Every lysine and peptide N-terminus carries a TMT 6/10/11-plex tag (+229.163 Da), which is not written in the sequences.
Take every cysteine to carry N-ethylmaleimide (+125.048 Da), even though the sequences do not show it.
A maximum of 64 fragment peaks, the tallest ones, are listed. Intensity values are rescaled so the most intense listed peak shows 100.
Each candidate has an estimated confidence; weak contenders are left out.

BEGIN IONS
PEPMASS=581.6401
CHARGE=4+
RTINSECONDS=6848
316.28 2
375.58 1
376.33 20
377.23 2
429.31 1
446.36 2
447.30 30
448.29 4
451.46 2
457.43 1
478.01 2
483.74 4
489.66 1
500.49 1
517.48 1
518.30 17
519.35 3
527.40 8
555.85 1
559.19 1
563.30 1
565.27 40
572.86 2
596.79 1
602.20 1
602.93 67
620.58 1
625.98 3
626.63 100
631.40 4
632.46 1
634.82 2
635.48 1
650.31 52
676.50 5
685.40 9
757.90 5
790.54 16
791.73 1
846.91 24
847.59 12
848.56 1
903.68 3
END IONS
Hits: {"LAKPLSSLTPLILAAK": "65%", "LAKPLSSLTPLIIAAK": "35%"}
The I/L forms fit the peaks equally well.
Identified fragments, taking the likeliest candidate: y_1 = 376.33 | y_1 iso1 = 377.23 | y_2 = 447.30 | y_2 iso1 = 448.29 | y_3 = 518.30 | y_3 iso1 = 519.35 | b_8-H2O^2 = 625.98 | y_4 = 631.40 | y_4 iso1 = 632.46 | b_8^2 = 634.82 | b_9-H2O^2 = 676.50 | b_9^2 = 685.40 | b_11^2 = 790.54 | b_12^2 = 846.91 | b_13^2 = 903.68

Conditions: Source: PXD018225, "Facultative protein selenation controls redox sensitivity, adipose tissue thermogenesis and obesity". Sample from Mus musculus. Protease: trypsin. Tandem mass spectra were obtained on LTQ Orbitrap Velos by means of CID fragmentation. Expect fragment mass errors of up to 0.5 m/z.